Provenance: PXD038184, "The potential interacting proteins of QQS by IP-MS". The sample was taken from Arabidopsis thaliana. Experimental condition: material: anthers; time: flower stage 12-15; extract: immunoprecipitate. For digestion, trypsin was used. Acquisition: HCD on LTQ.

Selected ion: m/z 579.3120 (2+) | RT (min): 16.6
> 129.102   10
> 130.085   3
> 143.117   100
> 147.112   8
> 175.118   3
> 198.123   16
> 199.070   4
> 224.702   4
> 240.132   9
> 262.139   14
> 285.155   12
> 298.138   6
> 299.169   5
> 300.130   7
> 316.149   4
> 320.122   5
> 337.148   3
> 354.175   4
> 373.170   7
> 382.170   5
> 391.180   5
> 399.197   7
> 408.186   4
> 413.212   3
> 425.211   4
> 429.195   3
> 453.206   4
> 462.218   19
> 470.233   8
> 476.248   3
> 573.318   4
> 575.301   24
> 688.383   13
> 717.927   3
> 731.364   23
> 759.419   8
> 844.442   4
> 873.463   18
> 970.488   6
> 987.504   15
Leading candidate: (cam)-LNNAILAEDK
Reliability: favoured, 70%
Marked peaks:
143.12	a1
575.30	y5
462.22	y4
873.46	y8
987.50	y9
262.14	y2
688.38	y6
285.16	b2
129.10	y1-H2O
147.11	y1
759.42	y7
470.23	b4
300.13	int NNA
373.17	y3-H2O
399.20	b3
970.49	y9-NH3
299.17	int NAI
391.18	y3
382.17	b3-NH3
453.21	b4-NH3
130.09	y1-NH3
413.21	int NNAI
429.20	int LAED